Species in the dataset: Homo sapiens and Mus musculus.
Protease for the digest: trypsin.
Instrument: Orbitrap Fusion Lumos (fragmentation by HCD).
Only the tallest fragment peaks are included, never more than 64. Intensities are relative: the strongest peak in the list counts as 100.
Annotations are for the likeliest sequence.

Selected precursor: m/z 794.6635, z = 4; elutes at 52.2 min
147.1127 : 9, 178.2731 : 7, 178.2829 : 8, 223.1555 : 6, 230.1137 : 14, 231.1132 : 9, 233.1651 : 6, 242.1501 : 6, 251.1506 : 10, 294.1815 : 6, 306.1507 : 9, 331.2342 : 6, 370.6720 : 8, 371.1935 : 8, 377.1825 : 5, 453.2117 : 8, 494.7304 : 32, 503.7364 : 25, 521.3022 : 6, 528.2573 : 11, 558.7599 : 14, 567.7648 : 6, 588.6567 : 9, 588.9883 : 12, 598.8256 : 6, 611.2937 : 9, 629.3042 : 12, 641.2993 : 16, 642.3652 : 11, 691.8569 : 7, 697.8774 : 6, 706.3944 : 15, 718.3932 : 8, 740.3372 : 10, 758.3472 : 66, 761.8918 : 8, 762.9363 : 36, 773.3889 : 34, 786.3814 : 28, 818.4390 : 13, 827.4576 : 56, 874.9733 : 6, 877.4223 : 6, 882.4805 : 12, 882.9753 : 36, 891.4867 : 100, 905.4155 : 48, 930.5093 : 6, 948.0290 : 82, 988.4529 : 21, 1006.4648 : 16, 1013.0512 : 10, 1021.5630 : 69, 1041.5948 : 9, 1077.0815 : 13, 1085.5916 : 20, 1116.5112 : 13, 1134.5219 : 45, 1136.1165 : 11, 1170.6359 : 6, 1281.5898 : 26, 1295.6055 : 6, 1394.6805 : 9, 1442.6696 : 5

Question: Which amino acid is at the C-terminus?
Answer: K = lysine.

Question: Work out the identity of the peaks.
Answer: 147.11 y1 | 331.23 y3 | 1041.59 y9 | 521.30 y9^2 | 1170.64 y10 | 642.37 y11^2 | 706.39 y12^2 | 762.94 y13^2 | 827.46 y14^2 | 891.49 y15^2 | 948.03 y16^2 | 1021.56 y17^2 | 1085.59 y18^2 | 1136.12 y19^2 | 251.15 b2 | 528.26 b4 | 629.30 b5 | 758.35 b6 | 905.42 b7 | 453.21 b7^2 | 1006.46 b8 | 503.74 b8^2 | 1134.52 b9 | 567.76 b9^2 | 1281.59 b10 | 641.30 b10^2 | 1394.68 b11 | 697.88 y12-NH3^2 | 882.48 y15-H2O^2 | 882.98 y15-NH3^2 | 1013.05 y17-NH3^2 | 1077.08 y18-NH3^2 | 611.29 b5-H2O | 306.15 b5-H2O^2 | 740.34 b6-H2O | 370.67 b6-H2O^2 | 988.45 b8-H2O | 494.73 b8-H2O^2 | 1116.51 b9-H2O | 558.76 b9-H2O^2 | 223.16 a2 | 877.42 a7 | 230.11 internal-TQ | 242.15 internal-LQ | 371.19 internal-LQE | 377.18 internal-FTQ

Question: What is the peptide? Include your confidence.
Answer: HLNYTEFTQFLQELQLEHARQAFALK [almost certain]

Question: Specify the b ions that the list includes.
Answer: b2, b4, b5, b6, b7, b8, b9, b10 and b11.

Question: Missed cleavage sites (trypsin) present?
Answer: 1 skipped, after R20.

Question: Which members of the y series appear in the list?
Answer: y1, y3, y9, y10, y11, y12, y13, y14, y15, y16, y17, y18 and y19.